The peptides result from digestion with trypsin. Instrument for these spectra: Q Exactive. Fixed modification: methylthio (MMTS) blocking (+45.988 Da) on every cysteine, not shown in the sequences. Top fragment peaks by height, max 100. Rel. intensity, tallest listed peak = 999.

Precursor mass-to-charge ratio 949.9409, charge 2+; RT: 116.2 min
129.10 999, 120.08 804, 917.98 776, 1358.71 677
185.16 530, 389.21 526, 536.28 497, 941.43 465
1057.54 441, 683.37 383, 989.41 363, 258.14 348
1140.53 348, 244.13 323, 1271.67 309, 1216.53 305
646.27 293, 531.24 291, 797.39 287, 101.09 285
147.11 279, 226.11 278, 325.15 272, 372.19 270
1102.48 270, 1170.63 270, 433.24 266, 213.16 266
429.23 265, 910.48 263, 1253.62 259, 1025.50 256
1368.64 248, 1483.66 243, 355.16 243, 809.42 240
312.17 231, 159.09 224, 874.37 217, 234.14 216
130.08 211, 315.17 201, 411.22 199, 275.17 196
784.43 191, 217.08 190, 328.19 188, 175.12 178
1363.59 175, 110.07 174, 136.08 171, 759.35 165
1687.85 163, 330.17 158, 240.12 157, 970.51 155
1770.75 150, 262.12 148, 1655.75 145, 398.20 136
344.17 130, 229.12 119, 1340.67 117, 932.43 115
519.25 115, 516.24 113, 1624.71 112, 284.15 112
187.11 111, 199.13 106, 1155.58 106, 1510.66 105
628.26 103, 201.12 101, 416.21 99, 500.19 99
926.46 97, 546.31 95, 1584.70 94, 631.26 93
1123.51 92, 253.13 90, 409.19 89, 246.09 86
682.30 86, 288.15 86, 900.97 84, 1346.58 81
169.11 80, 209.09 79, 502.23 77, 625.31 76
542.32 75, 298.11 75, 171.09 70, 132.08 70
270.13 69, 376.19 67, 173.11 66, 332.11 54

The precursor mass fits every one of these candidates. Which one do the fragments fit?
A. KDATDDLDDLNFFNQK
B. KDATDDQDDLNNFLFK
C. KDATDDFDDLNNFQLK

Candidate A. For the b and y ions, the match counts are 28 for A, 12 for B and 12 for C.

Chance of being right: 99%
Marked peaks:
120.08 → imm. F
129.10 → y1-H2O
147.11 → y1
201.12 → DL-CO internal
229.12 → DL internal
244.13 → b2
258.14 → y2-NH3
275.17 → y2
315.17 → b3
332.11 → TDD internal
372.19 → y3-NH3
389.21 → y3
398.20 → b4-H2O
409.19 → NFF internal
416.21 → b4
519.25 → y4-NH3
531.24 → b5
536.28 → y4
628.26 → b6-H2O
646.27 → b6
682.30 → b12++
759.35 → b7
797.39 → y6
874.37 → b8
910.48 → y7
941.43 → precursor-NH3++
989.41 → b9
1025.50 → y8
1102.48 → b10
1123.51 → y9-NH3
1140.53 → y9
1216.53 → b11
1253.62 → y10
1346.58 → b12-NH3
1363.59 → b12
1368.64 → y11
1483.66 → y12
1510.66 → b13
1584.70 → y13
1624.71 → b14
1655.75 → y14
1770.75 → y15